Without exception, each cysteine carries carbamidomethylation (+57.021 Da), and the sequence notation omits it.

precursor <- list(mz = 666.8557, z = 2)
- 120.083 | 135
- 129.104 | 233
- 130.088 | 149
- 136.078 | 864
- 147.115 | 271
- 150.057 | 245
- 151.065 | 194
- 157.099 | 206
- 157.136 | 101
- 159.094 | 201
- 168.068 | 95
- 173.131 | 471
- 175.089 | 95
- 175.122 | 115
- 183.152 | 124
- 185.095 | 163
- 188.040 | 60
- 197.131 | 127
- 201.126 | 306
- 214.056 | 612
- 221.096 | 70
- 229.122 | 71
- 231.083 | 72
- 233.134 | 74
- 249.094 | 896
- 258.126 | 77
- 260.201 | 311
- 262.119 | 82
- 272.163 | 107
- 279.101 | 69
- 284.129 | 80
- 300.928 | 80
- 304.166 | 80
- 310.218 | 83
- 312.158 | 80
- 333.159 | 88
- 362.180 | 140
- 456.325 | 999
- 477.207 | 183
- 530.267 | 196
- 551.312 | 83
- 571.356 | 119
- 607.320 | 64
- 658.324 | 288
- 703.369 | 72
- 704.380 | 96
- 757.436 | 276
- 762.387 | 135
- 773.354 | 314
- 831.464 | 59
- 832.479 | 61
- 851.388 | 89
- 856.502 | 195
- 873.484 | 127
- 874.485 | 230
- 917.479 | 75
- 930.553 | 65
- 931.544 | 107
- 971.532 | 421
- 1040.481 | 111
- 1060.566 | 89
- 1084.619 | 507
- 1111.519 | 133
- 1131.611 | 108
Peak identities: y1+ = 147.115, y2+ = 260.201, y4+ = 456.325, y5+ = 571.356, y6+ = 757.436, y7+ = 856.502, y8+ = 971.532, y9+ = 1084.619, b2+ = 249.094, b3+ = 362.180, b4+ = 477.207, y1-H2O+ = 129.104, y1-NH3+ = 130.088, b2-CH4SO+ = 185.095, b2-H2O+ = 231.083, a2+ = 221.096, internal PV = 197.131, internal LD-CO = 201.126, internal LD = 229.122, internal PVI = 310.218, internal DPV = 312.158, Imm-W = 159.094
Possible identities:
1. TM(+15.99)LDVWDPVIK, firm, 99%
Formula: C61H97N13O18S
Theoretical neutral mass: 1331.6795 Da
Mass error: +13.0 ppm
Backbone bonds with an ion: 8 of 10
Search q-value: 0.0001
Source protein: phosphoenolpyruvate--glycerone phosphotransferase (dhaL, A0A1D2KTQ8)

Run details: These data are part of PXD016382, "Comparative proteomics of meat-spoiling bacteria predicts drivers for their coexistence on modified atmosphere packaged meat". Experimental condition: material: bacterial cells; medium: meat simulation medium; time: exponential growth phase. Proteins were digested with trypsin. Instrument and fragmentation method: Q Exactive HF-X, HCD.